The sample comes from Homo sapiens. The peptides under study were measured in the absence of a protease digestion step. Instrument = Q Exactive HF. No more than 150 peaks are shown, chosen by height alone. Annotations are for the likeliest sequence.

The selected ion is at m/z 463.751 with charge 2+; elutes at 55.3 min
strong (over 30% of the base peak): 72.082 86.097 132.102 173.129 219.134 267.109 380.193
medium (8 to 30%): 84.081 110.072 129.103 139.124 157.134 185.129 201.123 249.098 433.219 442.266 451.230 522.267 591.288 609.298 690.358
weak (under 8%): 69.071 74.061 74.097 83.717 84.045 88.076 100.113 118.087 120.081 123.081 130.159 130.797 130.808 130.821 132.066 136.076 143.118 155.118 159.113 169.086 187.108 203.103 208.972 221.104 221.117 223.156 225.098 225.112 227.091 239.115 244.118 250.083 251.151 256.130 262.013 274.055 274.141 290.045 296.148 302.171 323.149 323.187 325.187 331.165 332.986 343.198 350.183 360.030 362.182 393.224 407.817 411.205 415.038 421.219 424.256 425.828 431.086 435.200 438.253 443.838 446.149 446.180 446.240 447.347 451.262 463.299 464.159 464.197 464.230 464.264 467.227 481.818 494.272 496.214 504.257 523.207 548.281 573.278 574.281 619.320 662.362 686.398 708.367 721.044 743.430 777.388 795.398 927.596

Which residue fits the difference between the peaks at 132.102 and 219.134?
The two peaks differ by 87.032; this matches serine (S), residue mass 87.032.

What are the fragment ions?
86.097 (imm. L/I); 219.134 (y(2)); 132.102 (y(1)); 72.082 (imm. V); 380.193 (b(3)); 267.109 (b(2)); 157.134 (int. IA-CO); 522.267 (b(5)); 591.288 (b(6)-H2O); 451.230 (b(4)); 249.098 (b(2)-H2O); 609.298 (b(6)); 433.219 (b(4)-H2O); 201.123 (y(2)-H2O); 185.129 (int. IA); 690.358 (b(7)-H2O); 110.072 (imm. H); 362.182 (b(3)-H2O); 343.198 (int. IAAS); 251.151 (int. HI); 504.257 (b(5)-H2O); 187.108 (int. SV); 84.045 (imm. E-H2O); 494.272 (a(5)); 777.388 (b(8)-H2O); 708.367 (b(7)); 159.113 (int. SV-CO); 795.398 (b(8)); 393.224 (int. HIAA); 223.156 (int. HI-CO); 256.130 (int. SVS-H2O); 239.115 (a(2)); 296.148 (b(6)-H2O^2); 274.141 (int. SVS)

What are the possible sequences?
* EHIAASVSI: confident

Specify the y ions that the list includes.
y1 and y2.

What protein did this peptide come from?
Large proline-rich protein BAG6 (BAG6, P46379), residues 44 to 52.

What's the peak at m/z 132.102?
m/z: 132.102 | Ion: y(1) | Description: the last residue (I), charge 1+

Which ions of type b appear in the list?
b2, b3, b4, b5, b6, b7 and b8.